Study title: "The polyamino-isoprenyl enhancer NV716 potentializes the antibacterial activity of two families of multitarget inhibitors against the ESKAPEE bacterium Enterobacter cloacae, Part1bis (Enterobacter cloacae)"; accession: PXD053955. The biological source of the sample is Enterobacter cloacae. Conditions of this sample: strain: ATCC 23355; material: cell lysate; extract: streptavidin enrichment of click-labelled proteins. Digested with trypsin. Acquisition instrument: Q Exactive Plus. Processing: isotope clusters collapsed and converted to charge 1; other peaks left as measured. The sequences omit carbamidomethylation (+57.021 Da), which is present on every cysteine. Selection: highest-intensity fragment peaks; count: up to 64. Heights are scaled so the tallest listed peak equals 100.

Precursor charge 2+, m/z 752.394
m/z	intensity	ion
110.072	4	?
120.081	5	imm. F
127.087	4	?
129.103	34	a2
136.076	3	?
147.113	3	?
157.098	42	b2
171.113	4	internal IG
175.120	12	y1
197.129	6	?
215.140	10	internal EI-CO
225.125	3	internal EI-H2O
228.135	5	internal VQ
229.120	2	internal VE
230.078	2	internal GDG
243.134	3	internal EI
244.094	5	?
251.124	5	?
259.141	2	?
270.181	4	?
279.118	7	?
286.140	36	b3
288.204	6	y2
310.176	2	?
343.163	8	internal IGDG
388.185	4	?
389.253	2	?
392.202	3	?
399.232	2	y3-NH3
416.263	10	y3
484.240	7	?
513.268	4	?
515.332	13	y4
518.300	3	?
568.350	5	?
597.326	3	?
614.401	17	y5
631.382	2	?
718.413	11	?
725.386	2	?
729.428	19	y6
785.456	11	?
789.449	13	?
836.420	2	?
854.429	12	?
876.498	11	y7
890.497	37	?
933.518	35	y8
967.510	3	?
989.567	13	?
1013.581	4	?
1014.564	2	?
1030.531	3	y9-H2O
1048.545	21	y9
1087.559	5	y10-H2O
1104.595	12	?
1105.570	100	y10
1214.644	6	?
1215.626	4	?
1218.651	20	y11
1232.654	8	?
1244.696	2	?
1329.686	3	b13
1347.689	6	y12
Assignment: GVEIGDGFDVVQLR
Confidence: very high, 99%
Alternatives: none found
PTMs: none; Molecular formula: C66H106N18O22; Calculated mass: 1502.7729 Da; Cleavages seen: 12 of 13; Stretches of unproven order: G1-V2